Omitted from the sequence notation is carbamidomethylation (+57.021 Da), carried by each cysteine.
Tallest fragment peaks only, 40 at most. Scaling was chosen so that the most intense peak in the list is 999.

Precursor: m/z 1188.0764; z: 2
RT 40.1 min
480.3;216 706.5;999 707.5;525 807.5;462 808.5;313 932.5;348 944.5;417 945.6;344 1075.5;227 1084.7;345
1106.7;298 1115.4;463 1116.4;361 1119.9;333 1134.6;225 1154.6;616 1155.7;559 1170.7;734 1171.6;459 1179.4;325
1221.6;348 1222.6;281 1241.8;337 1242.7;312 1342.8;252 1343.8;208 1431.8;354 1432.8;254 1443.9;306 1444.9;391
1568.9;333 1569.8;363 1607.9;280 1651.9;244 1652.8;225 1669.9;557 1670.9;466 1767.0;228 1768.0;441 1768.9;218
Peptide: HAQ(+0.98)GTICYTTSPIHTPESFVK, 0.70
Neutral mass: 2374.138 Da
Interpreted peaks:
480.3 → y4
706.5 → y6
707.5 → y6 13C
807.5 → y7
932.5 → b8
944.5 → y8
1119.9 → y20^2
1134.6 → b10
1154.6 → y10
1155.7 → y10 13C
1179.4 → p-18^2
1221.6 → b11
1222.6 → b11 13C
1241.8 → y11
1242.7 → y11 13C
1342.8 → y12
1343.8 → y12 13C
1431.8 → b13
1432.8 → b13 13C
1443.9 → y13
1568.9 → b14
1569.8 → b14 13C
1651.9 → b15-18
1669.9 → b15
1670.9 → b15 13C
1767.0 → y15 or b16

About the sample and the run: The sample is from Cutibacterium granulosum DSM 20700. Digestion: trypsin. Data were collected with CID fragmentation on Orbitrap Fusion Lumos. Fragments were measured at unit resolution, so match them within 0.5 m/z.